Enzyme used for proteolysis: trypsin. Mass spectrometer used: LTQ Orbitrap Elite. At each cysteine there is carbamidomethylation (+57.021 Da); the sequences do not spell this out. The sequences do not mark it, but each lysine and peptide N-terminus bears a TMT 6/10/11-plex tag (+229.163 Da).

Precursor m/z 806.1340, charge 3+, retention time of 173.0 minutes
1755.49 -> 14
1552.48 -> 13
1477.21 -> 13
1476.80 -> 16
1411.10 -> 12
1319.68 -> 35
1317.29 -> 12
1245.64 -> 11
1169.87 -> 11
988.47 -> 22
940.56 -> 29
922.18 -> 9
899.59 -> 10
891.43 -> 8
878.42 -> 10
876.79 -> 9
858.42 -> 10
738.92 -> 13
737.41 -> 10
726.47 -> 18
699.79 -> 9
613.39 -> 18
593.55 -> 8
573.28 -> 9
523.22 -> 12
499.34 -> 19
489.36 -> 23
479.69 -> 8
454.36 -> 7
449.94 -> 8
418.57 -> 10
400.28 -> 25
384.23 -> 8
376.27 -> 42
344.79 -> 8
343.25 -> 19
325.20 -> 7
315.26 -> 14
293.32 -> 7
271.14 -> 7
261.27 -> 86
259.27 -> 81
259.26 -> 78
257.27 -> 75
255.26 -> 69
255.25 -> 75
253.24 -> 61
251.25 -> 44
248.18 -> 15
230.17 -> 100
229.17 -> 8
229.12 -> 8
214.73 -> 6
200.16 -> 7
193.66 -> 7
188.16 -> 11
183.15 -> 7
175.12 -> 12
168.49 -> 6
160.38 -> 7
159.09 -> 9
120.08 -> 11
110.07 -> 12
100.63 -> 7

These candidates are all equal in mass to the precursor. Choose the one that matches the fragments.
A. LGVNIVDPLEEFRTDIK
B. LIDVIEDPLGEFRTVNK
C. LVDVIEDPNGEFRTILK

It is A, LGVNIVDPLEEFRTDIK. The counts of b and y ions that match are 9 for A, 2 for B and 3 for C.

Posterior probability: 99%
Assignments: imm(F) = 120.08, cleaved tag = 230.17, a1 = 315.26, b1 = 343.25, y1 = 376.27, b2 = 400.28, y2 = 489.36, b3 = 499.34, b4 = 613.39, b5 = 726.47, y10 2+ = 738.92, b7 = 940.56